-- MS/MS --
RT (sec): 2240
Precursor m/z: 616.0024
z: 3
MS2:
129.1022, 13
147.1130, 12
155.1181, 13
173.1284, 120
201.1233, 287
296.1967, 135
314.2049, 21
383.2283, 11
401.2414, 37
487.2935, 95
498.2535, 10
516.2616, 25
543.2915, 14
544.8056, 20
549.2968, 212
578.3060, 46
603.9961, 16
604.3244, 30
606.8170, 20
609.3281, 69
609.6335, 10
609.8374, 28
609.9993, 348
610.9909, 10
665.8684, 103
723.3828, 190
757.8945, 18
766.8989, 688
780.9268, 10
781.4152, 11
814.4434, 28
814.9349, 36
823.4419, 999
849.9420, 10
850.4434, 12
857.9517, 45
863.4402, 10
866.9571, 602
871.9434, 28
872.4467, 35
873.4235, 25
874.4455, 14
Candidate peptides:
1) LSLSDLEDSRDLVKQK	secure
Modified residues: none; Formula: C78H136N22O29; Explained intensity: 94%; Backbone bonds with an ion: 9 of 15
Interpreted peaks: 129.1022 [y1-H2O] | 147.1130 [y1] | 173.1284 [a2] | 201.1233 [b2] | 296.1967 [b3-H2O] | 314.2049 [b3] | 383.2283 [b4-H2O] | 401.2414 [b4] | 487.2935 [y8^2] | 498.2535 [b5-H2O] | 516.2616 [b5] | 544.8056 [y9^2] | 549.2968 [y14^3] | 578.3060 [y15^3] | 609.3281 [y10^2] | 609.9993 [parent-H2O^3] | 665.8684 [y11^2] | 723.3828 [y12^2] | 757.8945 [y13-H2O^2] | 766.8989 [y13^2] | 814.4434 [y14-H2O^2] | 814.9349 [y14-NH3^2] | 823.4419 [y14^2] | 850.4434 [b15^2] | 857.9517 [y15-H2O^2] | 866.9571 [y15^2] | 873.4235 [b8]

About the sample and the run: Sample conditions: run type: standard. Which fragmentation method? HCD. The sample consists of synthetic peptides.